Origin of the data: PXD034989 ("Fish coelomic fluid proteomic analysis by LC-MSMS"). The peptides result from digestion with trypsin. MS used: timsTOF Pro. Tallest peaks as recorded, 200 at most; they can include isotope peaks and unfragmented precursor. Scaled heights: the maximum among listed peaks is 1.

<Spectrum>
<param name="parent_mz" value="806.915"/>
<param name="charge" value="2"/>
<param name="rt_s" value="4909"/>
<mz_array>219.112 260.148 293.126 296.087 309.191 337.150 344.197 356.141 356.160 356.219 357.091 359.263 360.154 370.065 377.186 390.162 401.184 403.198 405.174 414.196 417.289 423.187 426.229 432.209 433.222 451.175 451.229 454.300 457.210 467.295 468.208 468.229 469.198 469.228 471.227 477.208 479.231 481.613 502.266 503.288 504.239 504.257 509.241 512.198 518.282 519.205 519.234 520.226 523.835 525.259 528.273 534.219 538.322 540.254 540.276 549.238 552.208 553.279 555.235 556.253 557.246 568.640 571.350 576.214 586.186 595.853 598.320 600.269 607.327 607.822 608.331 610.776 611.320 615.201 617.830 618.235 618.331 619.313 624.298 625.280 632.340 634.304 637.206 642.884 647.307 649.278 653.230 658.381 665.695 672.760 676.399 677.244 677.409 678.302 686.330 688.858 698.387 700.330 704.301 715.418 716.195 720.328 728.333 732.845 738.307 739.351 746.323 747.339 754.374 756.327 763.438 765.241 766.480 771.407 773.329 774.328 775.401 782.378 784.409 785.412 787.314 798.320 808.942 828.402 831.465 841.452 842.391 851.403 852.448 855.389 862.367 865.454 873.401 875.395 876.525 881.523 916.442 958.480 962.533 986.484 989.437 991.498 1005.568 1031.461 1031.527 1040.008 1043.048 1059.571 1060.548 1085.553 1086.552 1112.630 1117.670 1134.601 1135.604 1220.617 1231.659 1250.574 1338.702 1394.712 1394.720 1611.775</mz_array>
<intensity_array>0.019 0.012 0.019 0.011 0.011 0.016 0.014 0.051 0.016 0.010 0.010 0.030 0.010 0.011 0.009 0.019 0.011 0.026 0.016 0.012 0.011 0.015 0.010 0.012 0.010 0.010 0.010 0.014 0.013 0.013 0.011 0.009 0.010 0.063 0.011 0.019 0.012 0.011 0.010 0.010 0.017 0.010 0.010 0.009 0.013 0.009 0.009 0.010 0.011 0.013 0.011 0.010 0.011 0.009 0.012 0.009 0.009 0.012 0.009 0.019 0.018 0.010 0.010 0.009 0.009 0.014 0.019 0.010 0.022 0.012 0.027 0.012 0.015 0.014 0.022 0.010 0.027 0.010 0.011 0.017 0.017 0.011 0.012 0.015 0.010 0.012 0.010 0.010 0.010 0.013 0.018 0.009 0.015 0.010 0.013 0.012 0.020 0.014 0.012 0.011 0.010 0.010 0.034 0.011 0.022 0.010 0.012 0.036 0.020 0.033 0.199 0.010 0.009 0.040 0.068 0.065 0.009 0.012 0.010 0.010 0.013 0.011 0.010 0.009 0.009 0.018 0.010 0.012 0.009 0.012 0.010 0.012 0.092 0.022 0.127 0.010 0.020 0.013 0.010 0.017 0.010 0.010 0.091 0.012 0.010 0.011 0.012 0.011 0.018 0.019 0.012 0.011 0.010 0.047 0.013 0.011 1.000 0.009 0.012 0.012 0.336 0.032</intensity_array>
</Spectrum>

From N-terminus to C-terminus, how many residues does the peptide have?
It has 14 residues.

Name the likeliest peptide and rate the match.
AFYPEEISSMVLVK 99%

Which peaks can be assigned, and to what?
1231.659 = y(11), 1394.720 = y(12), 763.438 = y(7), 876.525 = y(8), 1005.568 = y(9), 469.228 = int. PEEI, 1134.601 = y(10), 771.407 = y(13)^2+, 359.263 = y(3), 607.327 = y(11)-H2O^2+, 219.112 = b(2), 676.399 = y(6), 1135.604 = y(10) iso1, 688.858 = y(12)-H2O^2+, 479.231 = b(4), 503.288 = y(9)^2+, 519.205 = int. YPEE